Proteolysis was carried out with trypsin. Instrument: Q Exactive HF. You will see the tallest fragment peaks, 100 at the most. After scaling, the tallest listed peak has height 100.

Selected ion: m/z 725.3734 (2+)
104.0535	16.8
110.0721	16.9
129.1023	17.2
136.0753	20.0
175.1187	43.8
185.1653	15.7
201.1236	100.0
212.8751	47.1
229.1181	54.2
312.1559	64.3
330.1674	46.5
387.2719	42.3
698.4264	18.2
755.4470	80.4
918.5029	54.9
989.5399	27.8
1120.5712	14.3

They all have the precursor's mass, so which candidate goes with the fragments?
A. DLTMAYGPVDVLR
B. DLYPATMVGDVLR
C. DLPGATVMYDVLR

A, namely DLTMAYGPVDVLR.

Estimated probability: 0.99
Ion assignments: 104.0535 (Imm-M), 136.0753 (Imm-Y), 175.1187 (y1), 201.1236 (a2), 229.1181 (b2), 312.1559 (b3-H2O), 330.1674 (b3), 387.2719 (y3), 698.4264 (y6), 755.4470 (y7), 918.5029 (y8), 989.5399 (y9), 1120.5712 (y10)